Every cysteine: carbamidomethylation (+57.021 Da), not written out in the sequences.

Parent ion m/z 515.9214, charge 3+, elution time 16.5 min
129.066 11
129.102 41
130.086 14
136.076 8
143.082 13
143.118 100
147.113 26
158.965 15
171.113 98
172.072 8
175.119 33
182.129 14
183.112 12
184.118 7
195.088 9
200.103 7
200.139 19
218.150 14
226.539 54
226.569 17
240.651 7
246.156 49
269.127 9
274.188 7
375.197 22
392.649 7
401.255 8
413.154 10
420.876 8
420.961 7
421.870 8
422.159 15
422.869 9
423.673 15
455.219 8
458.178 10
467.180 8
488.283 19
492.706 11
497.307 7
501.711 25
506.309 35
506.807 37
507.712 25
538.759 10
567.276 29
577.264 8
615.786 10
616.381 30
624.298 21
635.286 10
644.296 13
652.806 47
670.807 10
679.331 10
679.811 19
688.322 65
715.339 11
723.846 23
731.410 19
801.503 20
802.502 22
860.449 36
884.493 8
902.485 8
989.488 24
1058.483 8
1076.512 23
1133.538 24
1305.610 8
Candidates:
#1 VAAGNGSEEDKLEAR	0.99
Modifications: none
Molecular formula: C62H104N20O26
Precursor error: -0.4 ppm
Share of listed intensity explained: 56%
Bond coverage: 14 of 14
Protein match: ATP synthase subunit delta, mitochondrial (FOMPIDRAFT_1021792, S8EMG6)
Order not shown by the fragments: none
Ion assignments:
ion	m/z
y1	175.119
y2	246.156
y3	375.197
y4	488.283
y5	616.381
y6	731.410
y7	860.449
y8	989.488
y9	1076.512
y9²⁺	538.759
y10	1133.538
y10²⁺	567.276
y11²⁺	624.298
y12²⁺	652.806
y13²⁺	688.322
y14²⁺	723.846
b2	171.113
b11	1058.483
y11-NH3²⁺	615.786
y12-NH3²⁺	644.296
y13-H2O²⁺	679.331
y13-NH3²⁺	679.811
y14-NH3²⁺	715.339
a2	143.118
AG internal	129.066
AA internal	143.082
GN internal	172.072
AAG internal	200.103

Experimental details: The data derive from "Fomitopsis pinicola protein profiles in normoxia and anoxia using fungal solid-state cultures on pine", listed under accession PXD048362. This one is from Fomitopsis pinicola. Proteins were cut into peptides with trypsin. The data come from Orbitrap Exploris 480.